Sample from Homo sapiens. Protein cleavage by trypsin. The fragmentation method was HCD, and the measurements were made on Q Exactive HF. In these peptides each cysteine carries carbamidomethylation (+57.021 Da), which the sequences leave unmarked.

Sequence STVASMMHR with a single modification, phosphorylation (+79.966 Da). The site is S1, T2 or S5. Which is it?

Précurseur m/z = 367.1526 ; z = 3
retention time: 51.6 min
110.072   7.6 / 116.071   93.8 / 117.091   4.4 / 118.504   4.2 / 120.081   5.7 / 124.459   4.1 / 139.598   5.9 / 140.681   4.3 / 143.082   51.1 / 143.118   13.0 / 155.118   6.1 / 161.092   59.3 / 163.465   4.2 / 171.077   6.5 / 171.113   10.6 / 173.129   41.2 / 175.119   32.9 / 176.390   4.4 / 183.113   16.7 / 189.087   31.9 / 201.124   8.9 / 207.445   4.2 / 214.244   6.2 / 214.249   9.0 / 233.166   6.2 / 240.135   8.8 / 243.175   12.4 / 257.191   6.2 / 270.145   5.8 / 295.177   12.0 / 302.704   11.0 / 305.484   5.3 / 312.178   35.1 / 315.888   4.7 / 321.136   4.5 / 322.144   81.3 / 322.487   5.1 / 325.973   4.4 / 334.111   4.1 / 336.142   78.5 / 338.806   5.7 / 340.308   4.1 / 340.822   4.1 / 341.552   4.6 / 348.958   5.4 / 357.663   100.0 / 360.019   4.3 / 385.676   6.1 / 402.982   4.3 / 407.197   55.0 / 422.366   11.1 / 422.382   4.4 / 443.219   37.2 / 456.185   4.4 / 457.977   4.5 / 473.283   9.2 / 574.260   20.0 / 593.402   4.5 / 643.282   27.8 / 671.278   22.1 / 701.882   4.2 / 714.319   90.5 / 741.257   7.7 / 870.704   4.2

Judged by b2 at 189.087, y7 2+ at 456.185 and y5 at 741.257, the fit is to S5 and not to T2. Putting the modification on S5 matches b2 at 189.087, y7 2+ at 456.185 and y5 at 741.257; putting it on S1 does not. Assigned site S5: STVAS[Phospho]MMHR.

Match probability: 99%
Annotated peaks:
m/z 110.072: imm(H)
m/z 143.118: internal VA-CO
m/z 161.092: a2
m/z 171.077: b2-H2O
m/z 171.113: internal VA
m/z 173.129: internal TV-CO
m/z 175.119: y1
m/z 183.113: internal TV-H2O
m/z 189.087: b2
m/z 201.124: internal TV
m/z 270.145: b3-H2O
m/z 312.178: y2
m/z 322.144: y5-H3PO4 2+
m/z 357.663: y6-H3PO4 2+
m/z 407.197: y7-H3PO4 2+
m/z 443.219: y3
m/z 456.185: y7 2+
m/z 574.260: y4
m/z 643.282: y5-H3PO4
m/z 714.319: y6-H3PO4
m/z 741.257: y5